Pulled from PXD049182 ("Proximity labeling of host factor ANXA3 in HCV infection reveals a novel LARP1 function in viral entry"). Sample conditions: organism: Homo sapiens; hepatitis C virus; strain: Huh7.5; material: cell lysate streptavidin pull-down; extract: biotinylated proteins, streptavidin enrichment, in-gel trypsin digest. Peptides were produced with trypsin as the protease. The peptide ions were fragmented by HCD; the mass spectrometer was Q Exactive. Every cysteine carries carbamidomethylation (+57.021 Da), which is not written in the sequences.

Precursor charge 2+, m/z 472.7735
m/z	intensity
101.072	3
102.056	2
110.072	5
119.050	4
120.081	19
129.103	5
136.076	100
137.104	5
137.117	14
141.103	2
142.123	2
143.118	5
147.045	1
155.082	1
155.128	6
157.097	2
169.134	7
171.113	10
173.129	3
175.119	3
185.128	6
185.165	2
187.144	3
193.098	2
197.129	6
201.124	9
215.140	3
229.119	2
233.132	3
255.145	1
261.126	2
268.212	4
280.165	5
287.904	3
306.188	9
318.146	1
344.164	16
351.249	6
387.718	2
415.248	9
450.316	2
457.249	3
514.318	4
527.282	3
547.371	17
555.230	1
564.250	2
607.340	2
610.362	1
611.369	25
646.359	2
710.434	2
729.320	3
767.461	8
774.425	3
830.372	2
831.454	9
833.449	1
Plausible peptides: {"IGYPVM[Oxidation]IK[Label:13C(6)15N(2)]": 0.99}
Theoretical neutral mass: 943.5292 Da | Error: +3.4 ppm | Explained intensity: 70% | Backbone bonds with an ion: 7 of 7 | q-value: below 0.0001 | Stretches of unproven order: none
Assignments: Imm-Y at 136.076, y1-H2O at 137.117, a2 at 143.118, y1 at 155.128, internal-PV-CO at 169.134, b2 at 171.113, internal-PV at 197.129, internal-YP at 261.126, y2 at 268.212, y5++ at 306.188, internal-GYP at 318.146, internal-PVM[Oxidation] at 344.164, y3-CH4SO at 351.249, y6++ at 387.718, y3 at 415.248, y4-CH4SO at 450.316, internal-PVM[Oxidation]I at 457.249, y4 at 514.318, y5-CH4SO at 547.371, y5 at 611.369, y6-CH4SO at 710.434, y7-CH4SO at 767.461, y6 at 774.425, y7 at 831.454